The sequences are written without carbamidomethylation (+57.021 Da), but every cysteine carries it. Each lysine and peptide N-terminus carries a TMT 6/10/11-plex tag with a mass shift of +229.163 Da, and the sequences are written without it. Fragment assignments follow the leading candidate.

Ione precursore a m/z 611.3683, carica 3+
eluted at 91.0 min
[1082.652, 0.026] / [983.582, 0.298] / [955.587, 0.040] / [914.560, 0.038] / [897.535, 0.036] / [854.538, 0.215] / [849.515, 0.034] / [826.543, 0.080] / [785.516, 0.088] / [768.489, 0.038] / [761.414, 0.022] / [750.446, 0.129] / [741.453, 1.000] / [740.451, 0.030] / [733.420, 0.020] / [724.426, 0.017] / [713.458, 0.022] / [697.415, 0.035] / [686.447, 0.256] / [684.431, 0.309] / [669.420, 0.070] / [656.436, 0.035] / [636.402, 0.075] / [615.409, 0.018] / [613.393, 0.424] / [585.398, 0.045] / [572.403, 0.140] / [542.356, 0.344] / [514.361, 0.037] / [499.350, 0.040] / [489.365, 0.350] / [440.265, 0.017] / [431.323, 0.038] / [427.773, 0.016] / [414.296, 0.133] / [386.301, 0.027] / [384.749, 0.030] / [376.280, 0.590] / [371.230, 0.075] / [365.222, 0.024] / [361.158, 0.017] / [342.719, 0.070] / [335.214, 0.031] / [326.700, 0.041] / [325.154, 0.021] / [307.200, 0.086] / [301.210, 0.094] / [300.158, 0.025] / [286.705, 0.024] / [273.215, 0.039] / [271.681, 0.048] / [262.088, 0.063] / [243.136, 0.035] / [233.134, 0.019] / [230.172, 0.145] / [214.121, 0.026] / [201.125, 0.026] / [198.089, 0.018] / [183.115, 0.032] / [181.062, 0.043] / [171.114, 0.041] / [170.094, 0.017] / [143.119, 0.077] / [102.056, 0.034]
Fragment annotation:
741.453	b(6)
376.280	y(1)
613.393	b(4)
489.365	y(2)
542.356	b(3)
684.431	b(5)
983.582	b(8)
686.447	y(4)-CH4SO
854.538	b(7)
230.172	intact tag
572.403	y(3)-CH4SO
414.296	b(2)
750.446	y(4)
301.210	b(1)
785.516	y(5)-CH4SO
826.543	a(7)
143.119	GL-CO internal
636.402	y(3)
262.088	NM[Oxidation] internal
585.398	a(4)
171.114	GL internal
955.587	a(8)
273.215	a(1)
914.560	y(6)-CH4SO
514.361	a(3)
656.436	a(5)
243.136	LE internal
849.515	y(5)
102.056	immonium E
386.301	a(2)
214.121	VN internal
1082.652	b(9)
300.158	GLE internal
713.458	a(6)
733.420	y(4)-NH3
724.426	b(6)-NH3
361.158	VNM[Oxidation] internal
Assignment: ALQAAGLEVNM[Oxidation]IK [confident]
Monoisotopic mass: 1831.0643 Da
Precursor mass error: +10.2 ppm
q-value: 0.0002
Taxon: Desulfitobacterium hafniense
Precursor neutral mass: 1831.083 Da

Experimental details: Derived from Desulfitobacterium hafniense DCB-2. The sample: strain: DCB-2; material: cells; extract: OFF-Gel peptide fraction; fraction: 07. Proteolytic enzyme: trypsin. Mass spectrometer: Orbitrap Fusion Lumos. Fragmentation method: HCD.